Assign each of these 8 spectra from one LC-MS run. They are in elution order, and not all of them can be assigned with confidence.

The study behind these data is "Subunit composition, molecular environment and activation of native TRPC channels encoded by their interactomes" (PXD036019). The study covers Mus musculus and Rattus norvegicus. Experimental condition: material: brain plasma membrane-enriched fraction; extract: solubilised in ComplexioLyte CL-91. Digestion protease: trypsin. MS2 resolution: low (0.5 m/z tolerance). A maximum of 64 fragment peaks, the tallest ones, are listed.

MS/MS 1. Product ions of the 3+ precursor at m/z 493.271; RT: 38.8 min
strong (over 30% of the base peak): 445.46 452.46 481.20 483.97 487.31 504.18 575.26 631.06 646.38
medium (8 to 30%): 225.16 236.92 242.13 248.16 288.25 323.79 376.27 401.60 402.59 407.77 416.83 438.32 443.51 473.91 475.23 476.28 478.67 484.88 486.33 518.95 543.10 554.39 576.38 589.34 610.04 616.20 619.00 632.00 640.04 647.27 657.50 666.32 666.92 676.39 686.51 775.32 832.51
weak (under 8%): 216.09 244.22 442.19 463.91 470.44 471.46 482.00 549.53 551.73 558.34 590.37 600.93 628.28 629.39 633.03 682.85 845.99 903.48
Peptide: LKEAFSK(+27.99)AAQQTK (moderate, 80%); LKEAFS(+27.99)KAAQQTK (very weak, 10%)
Localization is not certain.
Marked peaks (best match): b2-NH3 at 225.16 | b2 at 242.13 | y2 at 248.16 | y5²⁺ at 288.25 | y6²⁺ at 323.79 | y3 at 376.27 | y7²⁺ at 401.60 | b7²⁺ at 416.83 | b4 at 442.19 | y8²⁺ at 445.46 | b8²⁺ at 452.46 | y4-H2O at 486.33 | prec-H2O³⁺ at 487.31 | y4 at 504.18 | y9²⁺ at 518.95 | b10²⁺ at 551.73 | y10²⁺ at 554.39 | y5-NH3 at 558.34 | y5 at 575.26 | y5+i at 576.38 | b5 at 589.34 | b5+i at 590.37 | b11²⁺ at 616.20 | y11²⁺ at 619.00 | y6-H2O at 628.28 | y6-NH3 at 629.39 | y6 at 646.38 | y6+i at 647.27 | b12-H2O²⁺ at 657.50 | b12²⁺ at 666.32 | b6 at 676.39 | y12²⁺ at 682.85 | b7 at 832.51 | b8 at 903.48

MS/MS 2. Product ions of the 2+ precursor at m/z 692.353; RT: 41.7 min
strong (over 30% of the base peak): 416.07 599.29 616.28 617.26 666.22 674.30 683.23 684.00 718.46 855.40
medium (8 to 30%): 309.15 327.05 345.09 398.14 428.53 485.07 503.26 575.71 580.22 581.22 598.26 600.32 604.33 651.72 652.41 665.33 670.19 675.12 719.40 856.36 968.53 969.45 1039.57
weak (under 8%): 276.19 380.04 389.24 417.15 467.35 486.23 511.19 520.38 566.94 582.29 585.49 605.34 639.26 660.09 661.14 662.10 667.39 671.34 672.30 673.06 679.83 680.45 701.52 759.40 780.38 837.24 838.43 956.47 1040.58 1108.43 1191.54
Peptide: (+27.99)-STQALHNTNLTR (moderate, 65%); S(+27.99)TQALHNTNLTR (very weak, 5%)
Localization is not certain.
Marked peaks (best match): y2 at 276.19 | b3-H2O at 327.05 | b3 at 345.09 | y3 at 389.24 | b4-H2O at 398.14 | b4 at 416.07 | b4+i at 417.15 | y7²⁺ at 428.53 | y4 at 503.26 | b5-H2O at 511.19 | y9²⁺ at 520.38 | y5 at 604.33 | y5+i at 605.34 | b6 at 666.22 | b6+i at 667.39 | prec-H2O²⁺ at 683.23 | y6 at 718.46 | y6+i at 719.40 | b7 at 780.38 | y7-NH3 at 838.43 | y7 at 855.40 | y7+i at 856.36 | y8 at 968.53 | y8+i at 969.45 | y9 at 1039.57 | y9+i at 1040.58 | b10 at 1108.43 | b11-H2O at 1191.54

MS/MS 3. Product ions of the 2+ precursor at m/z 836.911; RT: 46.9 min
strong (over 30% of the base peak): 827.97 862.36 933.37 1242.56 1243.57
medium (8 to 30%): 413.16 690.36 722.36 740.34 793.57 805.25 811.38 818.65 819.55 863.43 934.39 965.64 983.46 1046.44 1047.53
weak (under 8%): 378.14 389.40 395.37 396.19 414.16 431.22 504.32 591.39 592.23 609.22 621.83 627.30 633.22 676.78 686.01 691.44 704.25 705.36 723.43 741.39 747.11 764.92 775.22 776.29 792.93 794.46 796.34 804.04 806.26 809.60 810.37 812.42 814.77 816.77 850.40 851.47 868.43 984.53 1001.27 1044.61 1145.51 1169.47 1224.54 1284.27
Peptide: GSGTQPVLAGN(+0.98)GEDTIR (very strong, 99%)
Elemental formula: C68H113N21O28; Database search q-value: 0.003; Order not fixed by the main ion series: G1-S2, G3-Q5, D14-R17
Marked peaks: b5-H2O at 413.16 | b5 at 431.22 | y4 at 504.32 | b7-H2O at 609.22 | y12²⁺ at 621.83 | b7 at 627.30 | y5 at 633.22 | y6 at 690.36 | y6+i at 691.44 | b8-H2O at 722.36 | b8 at 740.34 | b8+i at 741.39 | y15²⁺ at 764.92 | y7 at 805.25 | y7+i at 806.26 | b9 at 811.38 | b9+i at 812.42 | prec-H2O²⁺ at 827.97 | b10-H2O at 850.40 | y8 at 862.36 | y8+i at 863.43 | b10 at 868.43 | y9 at 933.37 | y9+i at 934.39 | b11 at 983.46 | b11+i at 984.53 | y10 at 1046.44 | y10+i at 1047.53 | y11 at 1145.51 | b13 at 1169.47 | y12-H2O at 1224.54 | y12 at 1242.56 | y12+i at 1243.57

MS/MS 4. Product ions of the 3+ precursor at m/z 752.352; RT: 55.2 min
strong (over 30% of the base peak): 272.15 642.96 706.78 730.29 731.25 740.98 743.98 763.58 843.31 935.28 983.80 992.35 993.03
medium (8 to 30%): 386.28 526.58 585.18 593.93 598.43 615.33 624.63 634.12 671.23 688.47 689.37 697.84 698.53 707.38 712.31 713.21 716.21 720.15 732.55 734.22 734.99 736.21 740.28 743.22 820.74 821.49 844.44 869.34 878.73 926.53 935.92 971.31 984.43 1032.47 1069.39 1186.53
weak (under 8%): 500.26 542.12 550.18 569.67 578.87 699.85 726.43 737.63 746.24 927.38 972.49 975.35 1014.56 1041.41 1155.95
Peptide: (+27.99)-NLHQSNFSLSGAQIDDNNPR (very weak, 35%); NLHQS(+27.99)NFSLSGAQIDDNNPR (very weak, 35%); NLHQSNFS(+27.99)LSGAQIDDNNPR (very weak, 10%)
Localization is not certain.
Marked peaks (best match): y2 at 272.15 | y3 at 386.28 | y4 at 500.26 | y10²⁺ at 550.18 | b10-H2O²⁺ at 569.67 | b10²⁺ at 578.87 | y11²⁺ at 593.93 | y5 at 615.33 | b12²⁺ at 642.96 | b13-H2O²⁺ at 697.84 | b13²⁺ at 706.78 | y6-H2O at 712.31 | y6 at 730.29 | y6+i at 731.25 | b14²⁺ at 763.58 | b15²⁺ at 820.74 | y7 at 843.31 | y7+i at 844.44 | b7 at 869.34 | b16²⁺ at 878.73 | b17-H2O²⁺ at 926.53 | b17²⁺ at 935.28 | y8 at 971.31 | y8+i at 972.49 | b18²⁺ at 992.35 | b9 at 1069.39 | y11 at 1186.53

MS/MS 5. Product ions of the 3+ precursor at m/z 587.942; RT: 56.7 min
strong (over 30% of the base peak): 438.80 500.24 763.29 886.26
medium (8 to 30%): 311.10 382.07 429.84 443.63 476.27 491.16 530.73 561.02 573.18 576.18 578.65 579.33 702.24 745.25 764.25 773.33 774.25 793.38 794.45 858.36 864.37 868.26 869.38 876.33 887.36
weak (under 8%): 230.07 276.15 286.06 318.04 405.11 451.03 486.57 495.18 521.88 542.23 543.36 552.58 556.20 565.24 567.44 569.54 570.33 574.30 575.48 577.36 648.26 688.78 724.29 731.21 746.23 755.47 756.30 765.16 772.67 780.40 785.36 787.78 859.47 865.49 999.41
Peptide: NTEEVEAILN(+0.98)GDAETR (very strong, 98%)
Elemental formula: C71H116N20O32; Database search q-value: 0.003; Order not fixed by the main ion series: N1-V5, G11-D12, T15-R16
Marked peaks: y2 at 276.15 | y7²⁺ at 382.07 | y3 at 405.11 | y8-H2O²⁺ at 429.84 | y8²⁺ at 438.80 | b8²⁺ at 443.63 | y4 at 476.27 | b9-H2O²⁺ at 491.16 | y9²⁺ at 495.18 | b9²⁺ at 500.24 | y10²⁺ at 530.73 | b5-NH3 at 556.20 | b5 at 573.18 | y6 at 648.26 | b6 at 702.24 | y7-H2O or a7 at 745.25 | y7 at 763.29 | y7+i at 764.25 | b7 at 773.33 | b7+i at 774.25 | y8-H2O or a8 at 858.36 | b8-NH3 at 869.38 | y8 at 876.33 | b8 at 886.26 | b8+i at 887.36 | b9 at 999.41

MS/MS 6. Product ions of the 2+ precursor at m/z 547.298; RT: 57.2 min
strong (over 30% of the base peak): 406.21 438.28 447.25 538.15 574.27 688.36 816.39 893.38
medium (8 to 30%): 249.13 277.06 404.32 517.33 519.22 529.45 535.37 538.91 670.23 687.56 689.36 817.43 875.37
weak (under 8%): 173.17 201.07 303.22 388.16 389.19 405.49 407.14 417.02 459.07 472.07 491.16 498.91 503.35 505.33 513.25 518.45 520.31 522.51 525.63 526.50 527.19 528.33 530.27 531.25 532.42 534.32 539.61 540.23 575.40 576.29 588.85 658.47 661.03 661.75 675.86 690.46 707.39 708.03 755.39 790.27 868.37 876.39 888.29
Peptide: YLELGITQR with an M+1 precursor (weak, 60%); YLELGITQ(+0.98)R (very weak, 20%)
Either deamidation, or the instrument picked a heavier isotope.
Marked peaks (best match): a2 at 249.13 | b2 at 277.06 | y2 at 303.22 | b3-H2O at 388.16 | y3 at 404.32 | b3 at 406.21 | b3+i at 407.14 | y4 at 517.33 | y4+i at 518.45 | b4 at 519.22 | b4+i at 520.31 | prec-H2O²⁺ at 538.15 | y5 at 574.27 | y5+i at 575.40 | b5 at 576.29 | y6 at 687.56 | y7 at 816.39 | y7+i at 817.43

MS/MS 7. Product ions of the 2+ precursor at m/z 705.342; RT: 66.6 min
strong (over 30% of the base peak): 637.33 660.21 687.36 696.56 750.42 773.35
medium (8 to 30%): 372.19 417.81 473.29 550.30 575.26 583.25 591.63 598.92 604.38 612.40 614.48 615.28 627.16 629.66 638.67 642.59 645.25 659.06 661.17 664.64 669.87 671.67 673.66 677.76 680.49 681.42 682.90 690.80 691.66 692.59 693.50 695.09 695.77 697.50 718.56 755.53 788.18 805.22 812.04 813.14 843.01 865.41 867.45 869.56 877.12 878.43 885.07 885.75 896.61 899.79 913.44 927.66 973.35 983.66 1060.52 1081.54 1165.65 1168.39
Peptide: GLASPAYLSLSSED (very strong, 99%)
Elemental formula: C61H96N14O24; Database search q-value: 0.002; Peptide ends: one end was not made by the enzyme; Order not fixed by the main ion series: G1-S4, P5-A6, L10-S11, S12-D14
Marked peaks: y5 at 550.30 | y6 at 637.33 | b7 at 660.21 | b7+i at 661.17 | prec-H2O²⁺ at 696.56 | y7 at 750.42 | b8-H2O at 755.53 | b8 at 773.35 | y8 at 913.44 | b11 at 1060.52 | y10 at 1081.54

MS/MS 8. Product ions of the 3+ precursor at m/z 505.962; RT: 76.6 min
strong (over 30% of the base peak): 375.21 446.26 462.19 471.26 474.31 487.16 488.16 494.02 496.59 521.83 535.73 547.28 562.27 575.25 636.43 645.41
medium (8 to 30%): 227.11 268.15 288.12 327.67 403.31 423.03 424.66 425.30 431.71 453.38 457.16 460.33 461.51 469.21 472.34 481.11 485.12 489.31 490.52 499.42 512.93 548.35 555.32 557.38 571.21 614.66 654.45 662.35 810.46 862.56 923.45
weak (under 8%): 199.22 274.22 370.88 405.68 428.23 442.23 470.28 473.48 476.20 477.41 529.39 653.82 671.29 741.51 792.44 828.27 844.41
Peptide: LISQIVSSIT(+27.99)ASLR (weak, 60%); LISQIVSS(+27.99)ITASLR (very weak, 15%); LISQIVSSITAS(+27.99)LR (very weak, 10%)
Localization is not certain.
Marked peaks (best match): a2 at 199.22 | b2 at 227.11 | y2 or y5²⁺ at 288.12 | y3 at 375.21 | b8-H2O²⁺ at 405.68 | b4-NH3 at 425.30 | y4-H2O at 428.23 | y8²⁺ at 431.71 | b4 at 442.23 | y4 at 446.26 | b9²⁺ at 471.26 | y9²⁺ at 481.11 | b10²⁺ at 535.73 | b5 at 555.32 | b11-H2O²⁺ at 562.27 | b11²⁺ at 571.21 | y5 at 575.25 | b6-H2O or y12-H2O²⁺ at 636.43 | y12²⁺ at 645.41 | b6 at 654.45 | b13-H2O²⁺ at 662.35 | b7 at 741.51 | b8-H2O at 810.46 | y8-H2O at 844.41 | y8 at 862.56